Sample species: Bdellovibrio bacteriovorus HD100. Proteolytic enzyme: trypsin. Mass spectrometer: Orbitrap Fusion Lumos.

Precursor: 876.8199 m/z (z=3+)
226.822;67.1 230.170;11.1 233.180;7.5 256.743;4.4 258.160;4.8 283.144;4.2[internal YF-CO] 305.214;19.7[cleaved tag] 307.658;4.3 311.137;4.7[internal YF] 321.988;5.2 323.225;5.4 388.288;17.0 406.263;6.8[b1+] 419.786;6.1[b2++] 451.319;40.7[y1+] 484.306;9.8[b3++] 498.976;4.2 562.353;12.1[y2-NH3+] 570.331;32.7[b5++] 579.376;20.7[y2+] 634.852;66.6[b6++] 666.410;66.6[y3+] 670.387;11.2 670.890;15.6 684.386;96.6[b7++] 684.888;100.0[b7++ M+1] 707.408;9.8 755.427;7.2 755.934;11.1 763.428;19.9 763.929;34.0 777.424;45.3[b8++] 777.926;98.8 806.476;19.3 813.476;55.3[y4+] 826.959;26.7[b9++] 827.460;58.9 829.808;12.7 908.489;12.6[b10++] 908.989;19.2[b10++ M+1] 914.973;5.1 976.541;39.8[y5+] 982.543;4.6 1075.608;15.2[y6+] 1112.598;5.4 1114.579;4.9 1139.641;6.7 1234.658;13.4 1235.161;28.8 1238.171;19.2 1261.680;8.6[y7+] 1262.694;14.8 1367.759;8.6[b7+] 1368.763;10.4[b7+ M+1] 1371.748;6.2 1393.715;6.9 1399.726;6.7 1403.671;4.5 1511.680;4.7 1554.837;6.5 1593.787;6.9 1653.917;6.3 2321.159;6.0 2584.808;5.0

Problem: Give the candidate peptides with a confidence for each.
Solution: [TMTpro]-TK[TMTpro]EGDEVWVYFSQK[TMTpro] [secure]

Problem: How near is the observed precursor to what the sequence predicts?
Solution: m/z (calc) = 876.8212; error = -1.5 ppm.

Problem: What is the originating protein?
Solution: Peptidase C39-like domain-containing protein (Bd1053, Q6MP16), residues 93 to 106.

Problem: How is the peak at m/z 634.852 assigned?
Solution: The peak at m/z 634.852 is b6++: the first 6 residues (TKEGDE), charge 2+.

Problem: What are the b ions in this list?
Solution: b1, b2, b3, b5, b6, b7, b8, b9 and b10.